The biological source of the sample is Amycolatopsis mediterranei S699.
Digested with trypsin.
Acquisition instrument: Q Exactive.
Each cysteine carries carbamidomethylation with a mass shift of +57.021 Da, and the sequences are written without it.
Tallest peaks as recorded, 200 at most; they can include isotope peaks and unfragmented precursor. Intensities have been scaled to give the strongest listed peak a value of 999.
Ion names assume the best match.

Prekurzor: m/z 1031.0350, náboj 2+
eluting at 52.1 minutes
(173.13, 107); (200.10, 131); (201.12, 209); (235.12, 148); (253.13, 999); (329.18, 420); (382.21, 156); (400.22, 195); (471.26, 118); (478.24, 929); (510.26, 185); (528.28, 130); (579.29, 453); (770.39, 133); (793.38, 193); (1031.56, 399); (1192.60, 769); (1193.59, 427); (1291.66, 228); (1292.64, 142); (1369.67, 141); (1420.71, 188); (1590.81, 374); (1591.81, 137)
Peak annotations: y2 +PH at 253.13, y4 +PQ at 478.24, y5 +T at 579.29, y7 +DV at 793.38, y11 at 1192.60, y12 +V at 1291.66, y13 +E at 1420.71, y15 +GL at 1590.81, b2 +SL at 201.12, b3 +Q at 329.18, b4 +A at 400.22, b5 +A at 471.26, b6 +G at 528.28, b8 +LE at 770.39, y2-H2O at 235.12, b4-H2O at 382.21, b6-H2O at 510.26, a2 at 173.13, int(QA) at 200.10, y11 13C at 1193.59, y15 13C at 1591.81
Leading candidate: SLQAAGLEVGTIQDVTPQPH (confidence 0.99)
Precursor mass error: +0.8 ppm; Cleavages seen: 12 of 19; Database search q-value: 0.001; Protein's organism: Amycolatopsis mediterranei; Neutral mass: 2060.055 Da; Stretches of unproven order: S1-L2, G10-Q13, D14-V15, P17-Q18, P19-H20